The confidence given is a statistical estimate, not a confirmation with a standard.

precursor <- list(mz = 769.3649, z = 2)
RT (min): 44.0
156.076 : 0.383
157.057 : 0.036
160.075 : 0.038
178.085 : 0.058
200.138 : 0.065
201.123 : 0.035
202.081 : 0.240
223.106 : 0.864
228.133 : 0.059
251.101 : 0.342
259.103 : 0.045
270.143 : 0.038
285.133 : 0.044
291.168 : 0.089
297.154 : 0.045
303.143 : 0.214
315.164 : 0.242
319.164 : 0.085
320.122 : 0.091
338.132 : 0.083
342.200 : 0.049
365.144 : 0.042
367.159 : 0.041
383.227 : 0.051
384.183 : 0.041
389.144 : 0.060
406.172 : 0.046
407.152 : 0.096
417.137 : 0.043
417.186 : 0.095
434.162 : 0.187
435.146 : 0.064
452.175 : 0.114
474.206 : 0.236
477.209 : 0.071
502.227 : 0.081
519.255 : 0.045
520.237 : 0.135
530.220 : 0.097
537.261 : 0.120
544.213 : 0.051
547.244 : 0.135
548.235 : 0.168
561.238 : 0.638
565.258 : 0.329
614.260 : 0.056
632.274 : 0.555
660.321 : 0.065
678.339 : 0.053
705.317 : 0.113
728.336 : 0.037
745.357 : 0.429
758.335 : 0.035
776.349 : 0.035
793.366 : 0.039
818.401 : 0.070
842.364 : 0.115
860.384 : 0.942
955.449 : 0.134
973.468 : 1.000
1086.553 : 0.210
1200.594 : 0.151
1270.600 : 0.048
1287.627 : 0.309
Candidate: SYSNLLDLASGNFH 99%
Elemental formula: C68H100N18O23
Theoretical neutral mass: 1536.7209 Da
Mass error: -3.7 ppm
Bond coverage: 12 of 13
Protein match: Alpha,alpha-trehalose-phosphate synthase [UDP-forming] 5 (TPS5, O23617)
Location: 5-18
Protein's organism: Arabidopsis thaliana
Cleavage: one end was not made by the enzyme
Marked peaks: 156.08 -> y(1), 200.14 -> internal NL-28, 202.08 -> internal SN, 223.11 -> a(2), 228.13 -> internal NL, 251.10 -> b(2), 259.10 -> internal SGN, 285.13 -> y(2)-18, 297.15 -> internal SNL-18, 303.14 -> y(2), 315.16 -> internal SNL, 320.12 -> b(3)-18, 338.13 -> b(3), 342.20 -> internal LLD, 365.14 -> internal YSN, 406.17 -> internal SGNF, 417.19 -> y(3), 434.16 -> b(4)-18, 435.15 -> b(4)-17, 452.18 -> b(4), 474.21 -> y(4), 537.26 -> a(5), 544.21 -> y(5)-17, 547.24 -> b(5)-18, 548.24 -> b(5)-17, 561.24 -> y(5), 565.26 -> b(5), 614.26 -> y(6)-18, 632.27 -> y(6), 678.34 -> b(6), 728.34 -> y(7)-17, 745.36 -> y(7), 793.37 -> b(7), 860.38 -> y(8), 955.45 -> y(9)-18, 973.47 -> y(9), 1086.55 -> y(10), 1200.59 -> y(11), 1270.60 -> y(12)-17, 1287.63 -> y(12)

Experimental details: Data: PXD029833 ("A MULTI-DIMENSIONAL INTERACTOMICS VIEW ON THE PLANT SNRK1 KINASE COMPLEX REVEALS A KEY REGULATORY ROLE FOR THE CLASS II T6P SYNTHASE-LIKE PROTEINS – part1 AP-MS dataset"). Material from Arabidopsis thaliana was analysed. The enzyme used for digestion was trypsin.